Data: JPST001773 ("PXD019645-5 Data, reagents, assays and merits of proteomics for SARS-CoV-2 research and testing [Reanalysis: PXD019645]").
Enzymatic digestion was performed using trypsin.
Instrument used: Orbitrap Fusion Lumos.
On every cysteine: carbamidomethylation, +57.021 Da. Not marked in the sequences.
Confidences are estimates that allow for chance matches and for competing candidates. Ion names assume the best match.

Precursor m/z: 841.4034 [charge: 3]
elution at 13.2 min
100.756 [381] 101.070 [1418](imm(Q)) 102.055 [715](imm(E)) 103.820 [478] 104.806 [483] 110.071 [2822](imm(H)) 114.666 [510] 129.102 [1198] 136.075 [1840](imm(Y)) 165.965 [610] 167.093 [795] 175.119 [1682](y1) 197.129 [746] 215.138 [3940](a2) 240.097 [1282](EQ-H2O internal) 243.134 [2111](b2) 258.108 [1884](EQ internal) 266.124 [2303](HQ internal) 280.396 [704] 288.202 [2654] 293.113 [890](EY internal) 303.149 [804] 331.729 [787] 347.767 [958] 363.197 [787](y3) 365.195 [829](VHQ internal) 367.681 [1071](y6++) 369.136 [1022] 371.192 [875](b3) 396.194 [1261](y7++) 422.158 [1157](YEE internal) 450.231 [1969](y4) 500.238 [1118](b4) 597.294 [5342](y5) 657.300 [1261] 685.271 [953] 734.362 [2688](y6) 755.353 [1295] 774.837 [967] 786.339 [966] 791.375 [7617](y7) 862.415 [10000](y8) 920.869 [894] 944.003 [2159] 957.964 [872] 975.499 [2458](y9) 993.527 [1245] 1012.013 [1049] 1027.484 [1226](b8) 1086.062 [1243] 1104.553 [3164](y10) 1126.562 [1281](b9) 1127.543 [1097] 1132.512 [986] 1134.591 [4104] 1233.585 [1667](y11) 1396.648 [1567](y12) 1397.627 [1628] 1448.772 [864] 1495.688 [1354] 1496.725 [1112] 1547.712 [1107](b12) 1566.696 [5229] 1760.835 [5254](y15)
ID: LEQEYVHQVYEEIAGHFSSTR
Estimated probability: 99%
Modified residues: none; Chemical formula: C112H164N30O37; Theoretical neutral mass: 2521.1874 Da; Matched intensity: 64%; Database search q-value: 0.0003